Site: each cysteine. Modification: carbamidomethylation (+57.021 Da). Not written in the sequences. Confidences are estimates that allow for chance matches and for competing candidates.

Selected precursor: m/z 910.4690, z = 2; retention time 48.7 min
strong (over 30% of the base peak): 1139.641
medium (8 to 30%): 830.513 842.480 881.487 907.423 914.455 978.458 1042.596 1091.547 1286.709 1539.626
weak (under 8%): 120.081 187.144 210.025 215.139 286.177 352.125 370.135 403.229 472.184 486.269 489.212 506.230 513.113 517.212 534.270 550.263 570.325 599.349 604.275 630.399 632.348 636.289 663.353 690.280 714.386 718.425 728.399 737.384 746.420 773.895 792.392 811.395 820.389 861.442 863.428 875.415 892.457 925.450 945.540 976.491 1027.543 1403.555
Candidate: FSNGGAFPPDLSLITGAR [0.90]
Calculated monoisotopic mass: 1818.9264 Da
Mass error: -1.6 ppm
Explained intensity: 48%
Observed mass: 1818.923 Da
Marked peaks: 630.399: y6 | 830.513: y8 | 945.540: y9 | 1042.596: y10 | 1139.641: y11 | 570.325: y11^2 | 1286.709: y12 | 875.415: b9 | 517.212: b6-17 | 187.144: internal-IT-28 | 215.139: internal-IT | 120.081: Imm-F

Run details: The sample was obtained from Polytomella sp. SAG 198.80. Sample conditions: strain: SAG 198.80; material: cells; medium: HAP medium with acetate (1 gC/L); time: exponential growth phase. enzyme=trypsin. These spectra were measured on Q Exactive HF.